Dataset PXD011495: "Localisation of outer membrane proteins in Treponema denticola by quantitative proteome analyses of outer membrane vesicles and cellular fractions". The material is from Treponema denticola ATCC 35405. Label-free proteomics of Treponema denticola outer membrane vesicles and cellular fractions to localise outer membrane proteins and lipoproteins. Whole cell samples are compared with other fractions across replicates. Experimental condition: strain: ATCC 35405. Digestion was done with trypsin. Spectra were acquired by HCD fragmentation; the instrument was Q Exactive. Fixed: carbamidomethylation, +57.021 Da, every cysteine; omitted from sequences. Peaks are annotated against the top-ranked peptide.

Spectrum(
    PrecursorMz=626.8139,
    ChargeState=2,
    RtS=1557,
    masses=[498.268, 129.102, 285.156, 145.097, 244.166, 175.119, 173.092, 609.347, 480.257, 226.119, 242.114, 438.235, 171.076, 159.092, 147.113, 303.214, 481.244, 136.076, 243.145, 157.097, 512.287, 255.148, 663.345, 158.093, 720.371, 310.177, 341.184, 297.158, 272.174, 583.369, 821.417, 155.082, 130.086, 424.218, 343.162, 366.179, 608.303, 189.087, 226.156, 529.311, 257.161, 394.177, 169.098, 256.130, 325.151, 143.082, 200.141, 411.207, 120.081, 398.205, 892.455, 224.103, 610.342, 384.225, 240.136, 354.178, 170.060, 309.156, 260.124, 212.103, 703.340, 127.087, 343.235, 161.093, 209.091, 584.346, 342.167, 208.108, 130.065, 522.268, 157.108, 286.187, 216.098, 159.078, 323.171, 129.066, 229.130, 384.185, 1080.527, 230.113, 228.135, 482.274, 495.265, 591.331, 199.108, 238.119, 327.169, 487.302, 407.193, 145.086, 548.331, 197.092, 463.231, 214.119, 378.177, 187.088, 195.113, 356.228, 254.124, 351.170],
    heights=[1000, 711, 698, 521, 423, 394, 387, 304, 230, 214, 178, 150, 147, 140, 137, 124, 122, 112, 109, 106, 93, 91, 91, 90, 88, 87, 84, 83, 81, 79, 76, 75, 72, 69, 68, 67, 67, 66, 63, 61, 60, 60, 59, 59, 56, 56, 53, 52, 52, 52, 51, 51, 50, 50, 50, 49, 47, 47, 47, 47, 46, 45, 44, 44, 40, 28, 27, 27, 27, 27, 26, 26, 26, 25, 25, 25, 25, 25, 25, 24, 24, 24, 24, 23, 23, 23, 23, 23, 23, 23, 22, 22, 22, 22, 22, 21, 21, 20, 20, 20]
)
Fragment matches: {"310.177": "y2+", "424.218": "y3+", "495.265": "y4+", "663.345": "y6+", "720.371": "y7+", "821.417": "y8+", "411.207": "y8++", "892.455": "y9+", "1080.527": "y11+", "173.092": "b2+", "260.124": "b3+", "407.193": "y3-NH3+", "703.340": "y7-NH3+", "155.082": "b2-H2O+", "242.114": "b3-H2O+", "343.162": "b4-H2O+", "145.097": "a2+", "212.103": "int. ATG-H2O", "226.119": "int. GPA", "230.113": "int. ATG", "238.119": "int. TGP-H2O", "240.136": "int. PAA", "256.130": "int. TGP", "297.158": "int. GPAA", "327.169": "int. ATGP", "354.178": "int. PAAN", "482.274": "int. PAANK", "136.076": "Imm-Y"}
Ranked matches: {"TASTATGPAANKY": "99%"}
Modifications: none
Formula: C53H85N15O20
Calculated mass: 1251.6095 Da
Precursor mass error: +3.0 ppm
Intensity explained: 27%
Cleavages seen: 9 of 12
Measured neutral mass: 1251.613 Da
Termini: one end was not made by the enzyme